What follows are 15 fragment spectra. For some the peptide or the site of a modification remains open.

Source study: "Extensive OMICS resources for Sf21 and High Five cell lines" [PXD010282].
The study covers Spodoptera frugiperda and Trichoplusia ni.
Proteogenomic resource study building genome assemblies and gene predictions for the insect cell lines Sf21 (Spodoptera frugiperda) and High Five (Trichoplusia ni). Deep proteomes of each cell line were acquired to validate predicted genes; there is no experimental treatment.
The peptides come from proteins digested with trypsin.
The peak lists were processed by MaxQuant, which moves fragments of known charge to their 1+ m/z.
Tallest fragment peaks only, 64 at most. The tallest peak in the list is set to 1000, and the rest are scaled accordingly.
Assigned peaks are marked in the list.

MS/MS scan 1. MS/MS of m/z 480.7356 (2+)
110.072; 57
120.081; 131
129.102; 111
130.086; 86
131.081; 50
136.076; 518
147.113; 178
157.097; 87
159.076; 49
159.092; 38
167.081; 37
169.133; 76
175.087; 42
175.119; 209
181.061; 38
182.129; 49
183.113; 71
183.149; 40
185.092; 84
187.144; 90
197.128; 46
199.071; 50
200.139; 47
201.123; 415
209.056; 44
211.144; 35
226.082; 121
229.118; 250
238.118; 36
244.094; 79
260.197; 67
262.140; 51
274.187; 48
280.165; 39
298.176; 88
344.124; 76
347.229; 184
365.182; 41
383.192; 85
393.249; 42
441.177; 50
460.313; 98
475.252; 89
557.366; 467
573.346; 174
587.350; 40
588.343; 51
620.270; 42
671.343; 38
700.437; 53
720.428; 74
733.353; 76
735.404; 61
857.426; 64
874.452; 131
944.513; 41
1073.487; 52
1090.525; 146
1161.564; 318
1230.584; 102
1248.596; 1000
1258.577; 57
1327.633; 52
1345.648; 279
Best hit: not identified

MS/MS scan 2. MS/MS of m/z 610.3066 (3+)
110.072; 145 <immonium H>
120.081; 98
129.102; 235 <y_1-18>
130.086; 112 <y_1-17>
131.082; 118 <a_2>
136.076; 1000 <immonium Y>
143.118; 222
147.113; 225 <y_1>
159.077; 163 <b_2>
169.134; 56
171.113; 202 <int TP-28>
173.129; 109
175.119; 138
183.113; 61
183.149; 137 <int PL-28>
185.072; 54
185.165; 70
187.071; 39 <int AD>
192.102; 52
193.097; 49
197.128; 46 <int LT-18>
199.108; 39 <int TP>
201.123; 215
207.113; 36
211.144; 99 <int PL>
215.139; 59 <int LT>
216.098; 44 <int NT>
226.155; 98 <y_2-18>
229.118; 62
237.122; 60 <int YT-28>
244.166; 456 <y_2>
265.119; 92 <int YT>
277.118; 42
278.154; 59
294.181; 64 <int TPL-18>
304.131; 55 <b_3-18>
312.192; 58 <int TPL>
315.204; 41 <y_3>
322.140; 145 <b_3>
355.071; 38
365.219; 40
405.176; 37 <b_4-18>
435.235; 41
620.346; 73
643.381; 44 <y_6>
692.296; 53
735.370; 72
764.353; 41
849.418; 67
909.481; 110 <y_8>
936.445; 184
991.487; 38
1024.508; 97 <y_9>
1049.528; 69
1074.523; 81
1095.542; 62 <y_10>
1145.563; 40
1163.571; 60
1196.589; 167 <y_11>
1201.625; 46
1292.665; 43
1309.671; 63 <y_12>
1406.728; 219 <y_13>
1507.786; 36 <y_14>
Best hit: TGYTPLTADHELNTAPK (confidence 0.99)

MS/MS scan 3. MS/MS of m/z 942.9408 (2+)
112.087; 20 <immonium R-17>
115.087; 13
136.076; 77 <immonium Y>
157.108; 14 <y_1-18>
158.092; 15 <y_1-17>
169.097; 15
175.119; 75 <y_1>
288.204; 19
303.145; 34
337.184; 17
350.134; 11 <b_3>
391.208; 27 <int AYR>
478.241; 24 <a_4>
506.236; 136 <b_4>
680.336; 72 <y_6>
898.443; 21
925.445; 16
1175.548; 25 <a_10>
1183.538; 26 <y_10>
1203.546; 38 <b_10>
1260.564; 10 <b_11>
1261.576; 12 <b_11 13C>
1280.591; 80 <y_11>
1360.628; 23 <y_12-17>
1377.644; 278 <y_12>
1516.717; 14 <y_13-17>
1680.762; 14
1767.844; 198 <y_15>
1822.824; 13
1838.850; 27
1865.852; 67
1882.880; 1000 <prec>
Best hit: DAYRPPPYNEGPTSYR picked at isotope +2 (confidence 0.99)

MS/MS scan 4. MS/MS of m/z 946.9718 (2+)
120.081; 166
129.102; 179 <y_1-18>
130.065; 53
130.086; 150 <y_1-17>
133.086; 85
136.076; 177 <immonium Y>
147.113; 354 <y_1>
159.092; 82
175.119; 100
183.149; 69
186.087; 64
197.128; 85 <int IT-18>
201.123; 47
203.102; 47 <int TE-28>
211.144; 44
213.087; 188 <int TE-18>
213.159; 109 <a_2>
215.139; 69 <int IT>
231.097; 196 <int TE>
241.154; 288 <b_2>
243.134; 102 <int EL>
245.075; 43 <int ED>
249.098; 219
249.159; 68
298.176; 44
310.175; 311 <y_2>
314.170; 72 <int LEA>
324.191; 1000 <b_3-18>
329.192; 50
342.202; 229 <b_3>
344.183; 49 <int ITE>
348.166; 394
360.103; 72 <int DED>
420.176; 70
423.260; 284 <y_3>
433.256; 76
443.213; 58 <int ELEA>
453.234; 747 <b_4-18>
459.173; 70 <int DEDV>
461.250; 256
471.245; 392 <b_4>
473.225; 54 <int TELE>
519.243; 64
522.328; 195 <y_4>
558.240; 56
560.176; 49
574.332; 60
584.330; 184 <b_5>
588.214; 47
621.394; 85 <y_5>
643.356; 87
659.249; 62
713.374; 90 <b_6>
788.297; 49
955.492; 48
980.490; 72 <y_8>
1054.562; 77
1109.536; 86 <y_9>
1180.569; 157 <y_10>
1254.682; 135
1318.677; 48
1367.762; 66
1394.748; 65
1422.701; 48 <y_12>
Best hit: (fo)-VITELEAEDEDVVLYK (confidence 0.90)
Protein's organism: Spodoptera frugiperda

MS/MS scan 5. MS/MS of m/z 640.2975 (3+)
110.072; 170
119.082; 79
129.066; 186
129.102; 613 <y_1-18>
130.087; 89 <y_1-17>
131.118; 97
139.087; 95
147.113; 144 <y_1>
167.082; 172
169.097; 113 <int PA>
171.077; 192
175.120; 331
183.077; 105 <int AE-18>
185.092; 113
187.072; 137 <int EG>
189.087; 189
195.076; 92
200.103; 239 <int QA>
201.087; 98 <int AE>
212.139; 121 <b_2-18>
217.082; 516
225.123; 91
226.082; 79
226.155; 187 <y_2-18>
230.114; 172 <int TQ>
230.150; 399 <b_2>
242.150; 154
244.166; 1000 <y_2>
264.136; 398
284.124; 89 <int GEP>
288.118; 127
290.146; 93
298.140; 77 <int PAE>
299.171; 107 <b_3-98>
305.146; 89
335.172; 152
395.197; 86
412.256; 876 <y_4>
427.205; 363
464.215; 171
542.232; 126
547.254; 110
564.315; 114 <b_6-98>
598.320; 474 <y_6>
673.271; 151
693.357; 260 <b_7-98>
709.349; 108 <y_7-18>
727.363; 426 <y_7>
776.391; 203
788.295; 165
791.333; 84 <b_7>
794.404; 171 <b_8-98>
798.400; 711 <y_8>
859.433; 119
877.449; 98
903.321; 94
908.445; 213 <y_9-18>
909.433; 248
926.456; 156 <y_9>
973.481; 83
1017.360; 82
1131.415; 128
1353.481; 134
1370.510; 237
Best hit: TKS(ph)PPAETTQAEGEPAPK (confidence 0.75); or T(ph)KSPPAETTQAEGEPAPK (confidence 0.20)

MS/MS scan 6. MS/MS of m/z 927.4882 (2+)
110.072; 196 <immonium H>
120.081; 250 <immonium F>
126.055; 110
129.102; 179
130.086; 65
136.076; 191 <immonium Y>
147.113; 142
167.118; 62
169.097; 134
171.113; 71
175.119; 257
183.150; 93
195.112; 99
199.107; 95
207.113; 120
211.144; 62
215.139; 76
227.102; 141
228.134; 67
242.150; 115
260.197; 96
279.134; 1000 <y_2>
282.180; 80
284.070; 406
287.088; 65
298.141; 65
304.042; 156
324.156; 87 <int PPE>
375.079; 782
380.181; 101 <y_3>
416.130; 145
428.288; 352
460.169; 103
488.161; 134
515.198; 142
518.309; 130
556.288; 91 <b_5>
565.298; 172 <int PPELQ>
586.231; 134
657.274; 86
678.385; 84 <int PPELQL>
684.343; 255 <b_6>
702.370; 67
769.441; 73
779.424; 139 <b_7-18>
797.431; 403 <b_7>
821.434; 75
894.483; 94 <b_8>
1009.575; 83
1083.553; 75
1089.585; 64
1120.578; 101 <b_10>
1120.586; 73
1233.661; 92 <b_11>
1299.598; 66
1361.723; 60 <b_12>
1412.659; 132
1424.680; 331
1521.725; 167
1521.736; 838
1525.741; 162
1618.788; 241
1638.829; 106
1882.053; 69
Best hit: LSFHAQLPPELQLTPY (confidence 0.90)

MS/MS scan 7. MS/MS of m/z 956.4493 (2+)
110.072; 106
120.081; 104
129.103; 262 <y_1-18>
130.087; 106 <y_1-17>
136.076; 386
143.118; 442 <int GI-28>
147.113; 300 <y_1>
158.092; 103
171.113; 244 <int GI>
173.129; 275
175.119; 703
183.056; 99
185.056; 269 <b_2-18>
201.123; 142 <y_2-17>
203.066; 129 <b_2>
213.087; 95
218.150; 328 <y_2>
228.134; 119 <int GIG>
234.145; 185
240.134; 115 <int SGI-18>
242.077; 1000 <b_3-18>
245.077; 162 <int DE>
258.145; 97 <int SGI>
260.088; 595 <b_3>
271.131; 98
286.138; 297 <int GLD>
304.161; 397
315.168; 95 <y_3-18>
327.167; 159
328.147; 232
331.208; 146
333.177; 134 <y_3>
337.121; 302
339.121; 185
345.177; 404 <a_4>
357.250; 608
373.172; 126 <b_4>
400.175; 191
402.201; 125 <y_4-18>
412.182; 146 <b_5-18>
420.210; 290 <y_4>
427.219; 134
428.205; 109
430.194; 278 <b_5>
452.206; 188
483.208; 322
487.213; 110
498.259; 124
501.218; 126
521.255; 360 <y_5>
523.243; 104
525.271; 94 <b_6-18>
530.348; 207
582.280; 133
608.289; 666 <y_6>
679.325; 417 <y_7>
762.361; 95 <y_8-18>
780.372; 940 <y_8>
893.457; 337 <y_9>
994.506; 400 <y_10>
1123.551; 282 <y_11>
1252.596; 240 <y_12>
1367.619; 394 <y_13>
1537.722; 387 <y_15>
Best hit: DSGIGLDEETITASTSDAK picked at isotope +2 (confidence 0.99)

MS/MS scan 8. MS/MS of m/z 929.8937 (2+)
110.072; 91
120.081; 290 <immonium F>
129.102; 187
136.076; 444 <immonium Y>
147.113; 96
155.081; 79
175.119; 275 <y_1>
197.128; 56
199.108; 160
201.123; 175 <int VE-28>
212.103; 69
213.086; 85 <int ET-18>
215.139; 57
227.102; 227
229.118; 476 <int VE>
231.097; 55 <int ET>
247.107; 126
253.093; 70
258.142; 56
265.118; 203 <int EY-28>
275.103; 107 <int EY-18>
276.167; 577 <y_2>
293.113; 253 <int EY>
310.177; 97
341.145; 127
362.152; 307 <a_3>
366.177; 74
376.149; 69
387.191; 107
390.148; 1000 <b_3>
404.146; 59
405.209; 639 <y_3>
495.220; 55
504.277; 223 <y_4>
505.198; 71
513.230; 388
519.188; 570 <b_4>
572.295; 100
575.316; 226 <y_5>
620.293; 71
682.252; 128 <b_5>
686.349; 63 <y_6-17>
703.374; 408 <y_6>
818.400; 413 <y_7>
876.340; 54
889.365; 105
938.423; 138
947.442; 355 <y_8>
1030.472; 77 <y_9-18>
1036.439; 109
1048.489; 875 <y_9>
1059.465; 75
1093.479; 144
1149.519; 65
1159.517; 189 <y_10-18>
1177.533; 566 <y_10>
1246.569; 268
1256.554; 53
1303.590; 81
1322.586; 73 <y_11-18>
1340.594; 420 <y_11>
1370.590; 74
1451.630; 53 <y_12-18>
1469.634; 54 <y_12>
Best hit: C(pyrocam)FVEYETEDQAVETR (confidence 0.70)

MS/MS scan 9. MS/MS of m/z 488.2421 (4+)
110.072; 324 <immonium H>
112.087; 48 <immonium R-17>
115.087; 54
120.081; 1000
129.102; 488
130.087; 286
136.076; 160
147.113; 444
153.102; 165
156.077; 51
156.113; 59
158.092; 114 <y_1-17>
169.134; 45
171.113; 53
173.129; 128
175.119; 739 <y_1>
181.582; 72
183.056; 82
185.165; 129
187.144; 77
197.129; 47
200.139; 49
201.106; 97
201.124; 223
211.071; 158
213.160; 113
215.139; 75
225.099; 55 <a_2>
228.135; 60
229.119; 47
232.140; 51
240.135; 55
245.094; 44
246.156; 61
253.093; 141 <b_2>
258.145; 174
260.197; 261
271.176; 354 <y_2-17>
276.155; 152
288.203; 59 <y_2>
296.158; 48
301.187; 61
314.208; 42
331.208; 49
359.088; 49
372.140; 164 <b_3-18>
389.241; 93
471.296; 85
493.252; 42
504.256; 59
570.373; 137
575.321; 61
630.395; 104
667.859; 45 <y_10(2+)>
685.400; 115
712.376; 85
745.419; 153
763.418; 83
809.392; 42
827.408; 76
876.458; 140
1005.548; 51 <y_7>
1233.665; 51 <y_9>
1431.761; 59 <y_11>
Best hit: HDHEPTIDRW(kyn)EEILR (confidence 0.80)

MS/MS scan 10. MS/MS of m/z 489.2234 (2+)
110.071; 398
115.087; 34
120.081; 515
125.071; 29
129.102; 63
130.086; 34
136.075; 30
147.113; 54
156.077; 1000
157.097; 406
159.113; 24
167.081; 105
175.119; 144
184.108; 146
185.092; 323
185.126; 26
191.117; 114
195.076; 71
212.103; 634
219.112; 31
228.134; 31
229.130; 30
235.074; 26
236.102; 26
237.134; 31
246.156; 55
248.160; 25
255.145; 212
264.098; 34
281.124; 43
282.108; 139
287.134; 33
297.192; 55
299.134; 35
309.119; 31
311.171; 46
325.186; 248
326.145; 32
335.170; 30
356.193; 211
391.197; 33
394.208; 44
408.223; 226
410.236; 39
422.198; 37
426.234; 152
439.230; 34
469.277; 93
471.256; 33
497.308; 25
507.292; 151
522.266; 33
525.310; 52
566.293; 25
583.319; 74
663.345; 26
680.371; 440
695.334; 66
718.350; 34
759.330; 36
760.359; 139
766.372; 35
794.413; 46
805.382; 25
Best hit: no reliable match

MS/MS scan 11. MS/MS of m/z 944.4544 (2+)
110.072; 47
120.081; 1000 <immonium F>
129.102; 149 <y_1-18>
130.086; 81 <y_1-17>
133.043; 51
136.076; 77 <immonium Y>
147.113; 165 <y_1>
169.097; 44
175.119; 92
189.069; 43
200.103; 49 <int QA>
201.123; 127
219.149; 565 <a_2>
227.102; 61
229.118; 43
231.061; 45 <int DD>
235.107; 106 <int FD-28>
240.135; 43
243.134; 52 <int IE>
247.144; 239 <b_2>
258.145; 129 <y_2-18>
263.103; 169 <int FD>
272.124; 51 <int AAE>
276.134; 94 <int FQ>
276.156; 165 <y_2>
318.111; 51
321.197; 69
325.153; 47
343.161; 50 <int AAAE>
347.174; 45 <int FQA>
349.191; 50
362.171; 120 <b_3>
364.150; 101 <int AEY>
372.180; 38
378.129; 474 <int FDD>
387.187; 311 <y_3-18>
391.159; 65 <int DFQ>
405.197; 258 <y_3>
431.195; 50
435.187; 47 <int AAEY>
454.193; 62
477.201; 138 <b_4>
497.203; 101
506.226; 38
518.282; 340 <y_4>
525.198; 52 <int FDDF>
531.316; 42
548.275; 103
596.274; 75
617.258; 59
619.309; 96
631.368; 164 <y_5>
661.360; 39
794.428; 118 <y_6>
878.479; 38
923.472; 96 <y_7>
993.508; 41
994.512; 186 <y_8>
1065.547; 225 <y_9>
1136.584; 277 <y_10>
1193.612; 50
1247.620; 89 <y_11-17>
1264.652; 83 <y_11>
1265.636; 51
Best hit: VFDDFQAAAEYLIEEK (confidence 0.99)

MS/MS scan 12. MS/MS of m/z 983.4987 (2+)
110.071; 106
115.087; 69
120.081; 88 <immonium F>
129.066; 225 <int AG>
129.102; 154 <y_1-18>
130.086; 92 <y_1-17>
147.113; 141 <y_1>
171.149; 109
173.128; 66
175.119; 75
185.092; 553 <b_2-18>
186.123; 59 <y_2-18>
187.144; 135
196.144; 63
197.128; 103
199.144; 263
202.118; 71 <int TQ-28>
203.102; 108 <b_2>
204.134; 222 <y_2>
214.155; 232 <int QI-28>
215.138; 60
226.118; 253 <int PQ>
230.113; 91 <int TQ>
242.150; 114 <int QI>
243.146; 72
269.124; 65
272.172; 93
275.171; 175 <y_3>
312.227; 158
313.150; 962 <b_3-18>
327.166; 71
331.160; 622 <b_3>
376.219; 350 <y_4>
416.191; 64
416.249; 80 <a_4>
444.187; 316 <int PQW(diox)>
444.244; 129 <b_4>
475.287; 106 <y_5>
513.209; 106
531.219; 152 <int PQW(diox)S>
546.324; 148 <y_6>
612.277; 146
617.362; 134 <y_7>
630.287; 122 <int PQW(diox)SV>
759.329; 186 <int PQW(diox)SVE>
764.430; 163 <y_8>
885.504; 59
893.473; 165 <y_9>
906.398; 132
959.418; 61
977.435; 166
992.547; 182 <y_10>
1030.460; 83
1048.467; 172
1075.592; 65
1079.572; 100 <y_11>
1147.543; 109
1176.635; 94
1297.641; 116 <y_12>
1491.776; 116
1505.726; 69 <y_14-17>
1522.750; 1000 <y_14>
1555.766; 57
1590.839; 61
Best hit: TTQIPQW(diox)SVEFAAVTAGK (confidence 0.90)

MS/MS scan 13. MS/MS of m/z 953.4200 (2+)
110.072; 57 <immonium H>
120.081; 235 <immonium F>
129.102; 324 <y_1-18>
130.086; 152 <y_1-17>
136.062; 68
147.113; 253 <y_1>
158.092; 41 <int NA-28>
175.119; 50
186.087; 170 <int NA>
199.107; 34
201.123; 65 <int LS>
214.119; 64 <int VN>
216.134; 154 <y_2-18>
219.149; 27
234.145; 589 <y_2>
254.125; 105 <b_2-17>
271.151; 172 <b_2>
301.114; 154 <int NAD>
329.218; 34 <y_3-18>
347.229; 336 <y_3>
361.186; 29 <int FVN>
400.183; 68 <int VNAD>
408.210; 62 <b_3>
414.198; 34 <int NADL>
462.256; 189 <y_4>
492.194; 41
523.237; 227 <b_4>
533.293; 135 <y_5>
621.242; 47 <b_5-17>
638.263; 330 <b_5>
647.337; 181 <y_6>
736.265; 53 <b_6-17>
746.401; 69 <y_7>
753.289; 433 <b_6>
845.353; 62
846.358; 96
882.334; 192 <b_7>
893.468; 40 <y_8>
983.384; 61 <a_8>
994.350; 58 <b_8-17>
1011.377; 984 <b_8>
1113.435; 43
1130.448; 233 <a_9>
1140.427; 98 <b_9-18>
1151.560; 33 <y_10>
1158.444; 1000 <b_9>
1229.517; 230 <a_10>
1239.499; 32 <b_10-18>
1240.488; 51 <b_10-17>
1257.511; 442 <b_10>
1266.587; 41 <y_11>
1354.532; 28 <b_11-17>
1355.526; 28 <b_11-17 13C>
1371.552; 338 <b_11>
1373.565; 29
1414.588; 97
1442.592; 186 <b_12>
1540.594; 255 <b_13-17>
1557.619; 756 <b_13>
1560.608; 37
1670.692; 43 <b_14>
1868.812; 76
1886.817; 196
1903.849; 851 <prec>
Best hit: NRHDDDEEFVNADLSK picked at isotope +2 (confidence 0.90)
Protein's organism: Spodoptera frugiperda

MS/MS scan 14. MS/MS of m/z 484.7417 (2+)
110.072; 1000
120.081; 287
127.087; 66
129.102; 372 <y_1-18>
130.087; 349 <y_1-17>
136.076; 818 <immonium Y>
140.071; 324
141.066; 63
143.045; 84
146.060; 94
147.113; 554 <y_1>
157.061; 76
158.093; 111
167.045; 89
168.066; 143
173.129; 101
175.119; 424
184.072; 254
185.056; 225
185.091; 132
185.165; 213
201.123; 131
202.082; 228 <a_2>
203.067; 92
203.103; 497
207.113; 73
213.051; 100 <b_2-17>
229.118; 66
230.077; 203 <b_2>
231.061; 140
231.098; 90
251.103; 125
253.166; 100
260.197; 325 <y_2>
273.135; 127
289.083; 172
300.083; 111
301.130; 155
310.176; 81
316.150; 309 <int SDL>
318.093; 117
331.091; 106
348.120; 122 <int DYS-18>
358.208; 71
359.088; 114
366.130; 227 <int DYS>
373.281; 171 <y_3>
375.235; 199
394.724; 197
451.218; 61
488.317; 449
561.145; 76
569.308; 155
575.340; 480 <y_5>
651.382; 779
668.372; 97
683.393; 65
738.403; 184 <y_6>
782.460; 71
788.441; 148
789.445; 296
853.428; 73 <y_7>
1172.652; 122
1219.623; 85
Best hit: NDYSDLLK picked at isotope +1 (confidence 0.99)

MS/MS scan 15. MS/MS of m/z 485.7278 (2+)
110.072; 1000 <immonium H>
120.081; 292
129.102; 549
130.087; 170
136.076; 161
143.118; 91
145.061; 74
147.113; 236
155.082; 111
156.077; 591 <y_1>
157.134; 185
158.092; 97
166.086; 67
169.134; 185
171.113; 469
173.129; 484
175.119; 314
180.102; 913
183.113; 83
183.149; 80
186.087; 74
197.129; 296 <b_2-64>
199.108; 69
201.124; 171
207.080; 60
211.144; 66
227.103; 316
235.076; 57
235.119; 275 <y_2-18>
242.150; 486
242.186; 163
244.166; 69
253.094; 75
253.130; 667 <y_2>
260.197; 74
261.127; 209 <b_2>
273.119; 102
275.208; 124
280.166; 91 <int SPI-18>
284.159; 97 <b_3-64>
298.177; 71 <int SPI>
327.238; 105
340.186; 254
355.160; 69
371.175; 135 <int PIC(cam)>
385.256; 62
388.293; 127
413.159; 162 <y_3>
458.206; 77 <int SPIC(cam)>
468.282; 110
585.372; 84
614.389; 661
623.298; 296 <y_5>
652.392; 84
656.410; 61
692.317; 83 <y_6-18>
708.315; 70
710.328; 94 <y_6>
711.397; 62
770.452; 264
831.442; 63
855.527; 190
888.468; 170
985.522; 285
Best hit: LM(ox)SPIC(cam)PH (confidence 0.99)